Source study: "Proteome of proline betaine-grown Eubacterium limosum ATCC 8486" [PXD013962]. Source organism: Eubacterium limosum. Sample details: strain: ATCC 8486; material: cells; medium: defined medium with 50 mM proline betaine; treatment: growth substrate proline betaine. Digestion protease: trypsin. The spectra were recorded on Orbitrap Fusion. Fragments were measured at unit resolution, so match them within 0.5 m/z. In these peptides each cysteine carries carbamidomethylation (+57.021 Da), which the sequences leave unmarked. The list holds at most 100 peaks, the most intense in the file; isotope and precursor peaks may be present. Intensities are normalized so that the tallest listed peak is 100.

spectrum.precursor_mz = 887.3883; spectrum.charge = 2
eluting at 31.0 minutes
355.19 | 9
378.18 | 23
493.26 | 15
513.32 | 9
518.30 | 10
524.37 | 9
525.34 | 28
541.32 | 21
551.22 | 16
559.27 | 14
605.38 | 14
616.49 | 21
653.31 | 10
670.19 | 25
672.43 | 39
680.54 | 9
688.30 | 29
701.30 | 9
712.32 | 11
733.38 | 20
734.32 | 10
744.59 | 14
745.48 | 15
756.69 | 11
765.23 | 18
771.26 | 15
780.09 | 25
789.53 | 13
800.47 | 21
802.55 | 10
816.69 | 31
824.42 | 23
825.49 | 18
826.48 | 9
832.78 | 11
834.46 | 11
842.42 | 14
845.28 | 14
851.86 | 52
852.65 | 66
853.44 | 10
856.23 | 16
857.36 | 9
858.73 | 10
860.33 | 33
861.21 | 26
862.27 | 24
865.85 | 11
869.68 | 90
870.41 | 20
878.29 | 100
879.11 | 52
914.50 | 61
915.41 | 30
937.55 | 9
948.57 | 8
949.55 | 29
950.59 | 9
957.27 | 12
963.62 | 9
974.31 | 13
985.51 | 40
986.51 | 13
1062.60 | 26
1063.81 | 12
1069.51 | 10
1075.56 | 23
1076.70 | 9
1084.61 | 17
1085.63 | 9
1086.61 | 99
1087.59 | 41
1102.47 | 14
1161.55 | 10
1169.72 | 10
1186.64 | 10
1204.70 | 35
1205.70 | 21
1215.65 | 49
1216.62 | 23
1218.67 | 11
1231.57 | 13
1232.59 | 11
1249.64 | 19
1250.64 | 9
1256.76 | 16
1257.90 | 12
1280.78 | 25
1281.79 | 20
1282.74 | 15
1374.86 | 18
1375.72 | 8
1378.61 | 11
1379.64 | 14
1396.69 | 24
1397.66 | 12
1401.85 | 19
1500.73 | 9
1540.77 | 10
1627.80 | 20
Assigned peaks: {"378.18": "y4", "525.34": "y5 +F", "672.43": "y6 +F", "800.47": "y7 +Q", "914.50": "y8 +N", "985.51": "y9 +A", "493.26": "y9^2+", "1086.61": "y10 +T", "1215.65": "y11 +E", "1401.85": "y12 +W", "559.27": "b4", "688.30": "b5 +E", "860.33": "b7 +TA", "1102.47": "b9 +NQ", "1249.64": "b10 +F", "1396.69": "b11 +F", "1540.77": "b13 +GS", "1069.51": "y10-NH3", "355.19": "b3-H2O", "541.32": "b4-H2O", "771.26": "b6-H2O", "842.42": "b7-H2O", "1231.57": "b10-H2O", "1378.61": "b11-H2O", "1379.64": "b11-NH3", "1627.80": "b14 or y14-NH3", "878.29": "parent-H2O^2+", "915.41": "y8 iso1", "986.51": "y9 iso1", "1087.59": "y10 iso1", "1216.62": "y11 iso1", "1250.64": "b10 iso1", "1397.66": "b11 iso1"}
Peptide: EDQWETANQFFGSSK
Confidence: 0.99
Calculated mass: 1772.7642 Da
Error: -1.2 ppm
Backbone bonds with an ion: 10 of 14
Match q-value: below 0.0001
Neutral mass: 1772.762 Da
Residues the ladder does not order: E1-Q3, G12-S13, S14-K15